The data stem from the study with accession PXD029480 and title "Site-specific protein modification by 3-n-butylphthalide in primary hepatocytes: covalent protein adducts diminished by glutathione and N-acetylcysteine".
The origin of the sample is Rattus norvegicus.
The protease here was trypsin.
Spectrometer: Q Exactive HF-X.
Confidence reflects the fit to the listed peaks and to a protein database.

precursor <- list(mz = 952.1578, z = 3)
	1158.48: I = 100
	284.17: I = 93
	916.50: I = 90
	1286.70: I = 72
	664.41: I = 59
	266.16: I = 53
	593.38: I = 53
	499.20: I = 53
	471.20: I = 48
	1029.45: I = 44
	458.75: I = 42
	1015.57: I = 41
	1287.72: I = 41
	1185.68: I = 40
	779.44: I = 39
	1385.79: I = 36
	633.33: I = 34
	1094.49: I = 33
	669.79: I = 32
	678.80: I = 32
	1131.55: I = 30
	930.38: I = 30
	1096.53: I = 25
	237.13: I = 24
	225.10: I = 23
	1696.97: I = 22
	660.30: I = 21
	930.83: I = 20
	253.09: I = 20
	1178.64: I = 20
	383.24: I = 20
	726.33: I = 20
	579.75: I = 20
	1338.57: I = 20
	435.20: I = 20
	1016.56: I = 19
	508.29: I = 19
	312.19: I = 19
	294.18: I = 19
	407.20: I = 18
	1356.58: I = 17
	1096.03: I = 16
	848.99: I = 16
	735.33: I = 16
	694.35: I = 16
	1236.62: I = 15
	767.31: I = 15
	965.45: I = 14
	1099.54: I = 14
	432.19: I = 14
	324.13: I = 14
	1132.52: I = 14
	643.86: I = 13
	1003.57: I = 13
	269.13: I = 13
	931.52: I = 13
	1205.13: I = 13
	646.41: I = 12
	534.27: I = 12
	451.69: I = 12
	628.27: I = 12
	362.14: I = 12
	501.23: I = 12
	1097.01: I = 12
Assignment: VM[Oxidation]DHPGNYVEPTIVTGLVHDAPIVHK
Confidence: confident
Molecular formula: C128H200N34O38S; Monoisotopic mass: 2853.4483 Da; Precursor mass error: +1.1 ppm; Share of listed intensity explained: 81%; Bond coverage: 18 of 25; Source protein: Alpha-aminoadipic semialdehyde dehydrogenase (Aldh7a1, Q64057); Position in protein: 401-426; Species: Rattus norvegicus
Fragment assignments:
	1158.48: I = 100 [b10]
	284.17: I = 93 [y2]
	916.50: I = 90 [y8]
	1286.70: I = 72 [y12]
	664.41: I = 59 [y6]
	266.16: I = 53 [y2-H2O]
	593.38: I = 53 [y5]
	499.20: I = 53 [b4]
	471.20: I = 48 [a4]
	1029.45: I = 44 [b9]
	458.75: I = 42 [y8^2]
	1015.57: I = 41 [y9]
	1287.72: I = 41 [unknown]
	1185.68: I = 40 [y11]
	779.44: I = 39 [y7]
	1385.79: I = 36 [y13]
	633.33: I = 34 [unknown]
	1094.49: I = 33 [b10-CH4SO]
	669.79: I = 32 [b12-H2O^2]
	678.80: I = 32 [b12^2]
	1131.55: I = 30 [b21^2]
	930.38: I = 30 [b8]
	1096.53: I = 25 [b20^2+i]
	237.13: I = 24 [unknown]
	225.10: I = 23 [unknown]
	1696.97: I = 22 [y16]
	660.30: I = 21 [internal-PGNYVE]
	930.83: I = 20 [prec-CH4SO^3]
	253.09: I = 20 [unknown]
	1178.64: I = 20 [y22^2]
	383.24: I = 20 [y3]
	726.33: I = 20 [b13-H2O^2]
	579.75: I = 20 [b10^2]
	1338.57: I = 20 [b12-H2O]
	435.20: I = 20 [b4-CH4SO]
	1016.56: I = 19 [unknown]
	508.29: I = 19 [y9^2]
	312.19: I = 19 [internal-PTI]
	294.18: I = 19 [internal-PTI-H2O]
	407.20: I = 18 [unknown]
	1356.58: I = 17 [b12]
	1096.03: I = 16 [b20^2]
	848.99: I = 16 [y16^2]
	735.33: I = 16 [b13^2]
	694.35: I = 16 [unknown]
	1236.62: I = 15 [b23^2]
	767.31: I = 15 [b7]
	965.45: I = 14 [b9-CH4SO]
	1099.54: I = 14 [unknown]
	432.19: I = 14 [internal-PGNY]
	324.13: I = 14 [internal-HDA]
	1132.52: I = 14 [unknown]
	643.86: I = 13 [y12^2]
	1003.57: I = 13 [unknown]
	269.13: I = 13 [unknown]
	931.52: I = 13 [unknown]
	1205.13: I = 13 [unknown]
	646.41: I = 12 [unknown]
	534.27: I = 12 [unknown]
	451.69: I = 12 [unknown]
	628.27: I = 12 [b11^2]
	362.14: I = 12 [b3]
	501.23: I = 12 [unknown]
	1097.01: I = 12 [unknown]